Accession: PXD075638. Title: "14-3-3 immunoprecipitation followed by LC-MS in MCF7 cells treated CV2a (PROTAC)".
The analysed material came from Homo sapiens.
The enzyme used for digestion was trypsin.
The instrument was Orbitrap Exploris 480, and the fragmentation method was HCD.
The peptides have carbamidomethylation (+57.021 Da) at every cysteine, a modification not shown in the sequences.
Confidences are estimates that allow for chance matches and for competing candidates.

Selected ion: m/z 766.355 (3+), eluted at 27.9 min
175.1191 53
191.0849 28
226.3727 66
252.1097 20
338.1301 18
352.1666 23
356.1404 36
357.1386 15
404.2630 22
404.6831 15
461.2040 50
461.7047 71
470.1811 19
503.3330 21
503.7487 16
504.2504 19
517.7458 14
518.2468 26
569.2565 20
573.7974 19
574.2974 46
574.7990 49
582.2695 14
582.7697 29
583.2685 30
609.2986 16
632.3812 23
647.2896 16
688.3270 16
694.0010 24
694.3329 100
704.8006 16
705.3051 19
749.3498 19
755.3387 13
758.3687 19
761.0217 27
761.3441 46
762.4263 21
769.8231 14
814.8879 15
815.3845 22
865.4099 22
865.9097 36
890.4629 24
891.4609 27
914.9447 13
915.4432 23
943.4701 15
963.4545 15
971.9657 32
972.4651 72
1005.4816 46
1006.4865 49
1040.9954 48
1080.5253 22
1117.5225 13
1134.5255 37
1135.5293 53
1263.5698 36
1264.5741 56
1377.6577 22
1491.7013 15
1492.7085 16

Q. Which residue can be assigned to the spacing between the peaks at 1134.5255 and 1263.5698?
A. Observed difference: 129.0443. Matching residue: glutamate (E). Residue mass: 129.0426.

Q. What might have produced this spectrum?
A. SMHNVTHNLEEDEEEVTKR
Confidence: 99%

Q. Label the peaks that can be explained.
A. 175.1191 (y1), 191.0849 (a2), 338.1301 (b3-H2O), 356.1404 (b3), 404.2630 (y3), 461.2040 (b8++), 470.1811 (b4), 503.3330 (y4), 517.7458 (b9++), 569.2565 (b5), 582.2695 (b10++), 632.3812 (y5), 890.4629 (y7), 1005.4816 (y8), 1006.4865 (y8 isotope), 1117.5225 (y9-NH3), 1134.5255 (y9), 1263.5698 (y10), 1264.5741 (y10 isotope)